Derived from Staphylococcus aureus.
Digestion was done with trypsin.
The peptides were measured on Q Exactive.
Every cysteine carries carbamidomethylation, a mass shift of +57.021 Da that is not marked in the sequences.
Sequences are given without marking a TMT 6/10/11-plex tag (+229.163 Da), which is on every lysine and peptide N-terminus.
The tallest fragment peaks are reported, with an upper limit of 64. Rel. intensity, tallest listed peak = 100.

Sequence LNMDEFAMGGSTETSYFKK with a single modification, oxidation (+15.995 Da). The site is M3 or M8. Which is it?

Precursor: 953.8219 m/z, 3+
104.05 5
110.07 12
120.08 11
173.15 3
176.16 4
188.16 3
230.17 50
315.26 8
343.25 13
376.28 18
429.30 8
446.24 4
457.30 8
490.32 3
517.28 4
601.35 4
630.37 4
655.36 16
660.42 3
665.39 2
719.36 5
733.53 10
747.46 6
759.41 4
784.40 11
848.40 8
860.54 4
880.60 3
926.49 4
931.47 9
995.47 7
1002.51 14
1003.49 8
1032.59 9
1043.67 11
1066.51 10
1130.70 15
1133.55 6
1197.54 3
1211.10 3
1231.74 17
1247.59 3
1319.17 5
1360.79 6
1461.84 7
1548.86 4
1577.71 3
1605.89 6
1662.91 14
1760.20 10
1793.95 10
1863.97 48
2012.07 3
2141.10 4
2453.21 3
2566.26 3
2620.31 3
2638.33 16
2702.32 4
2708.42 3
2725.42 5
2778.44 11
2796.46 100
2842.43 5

M3 is the modified position, so the peptide reads LNM[Oxidation]DEFAMGGSTETSYFKK. Ion(s) b5 at 848.40, b7 at 1066.51 and y12 at 1793.95: match for M3, no match for M8.

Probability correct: 0.99
Peak annotations: immonium M 104.05; immonium F 120.08; intact tag 230.17; a1 315.26; b1 343.25; y1 376.28; a2 429.30; b2 457.30; b4-CH4SO 655.36; b4 719.36; y2 733.53; b5-CH4SO 784.40; b5 848.40; y3 880.60; b6-CH4SO 931.47; b6 995.47; b7-CH4SO 1002.51; y4 1043.67; b7 1066.51; y5 1130.70; b8-CH4SO 1133.55; b8 1197.54; y6 1231.74; b10-CH4SO 1247.59; y7 1360.79; y8 1461.84; y9 1548.86; y10 1605.89; y11 1662.91; y12 1793.95; y14 2012.07; y15 2141.10; y18-CH4SO 2453.21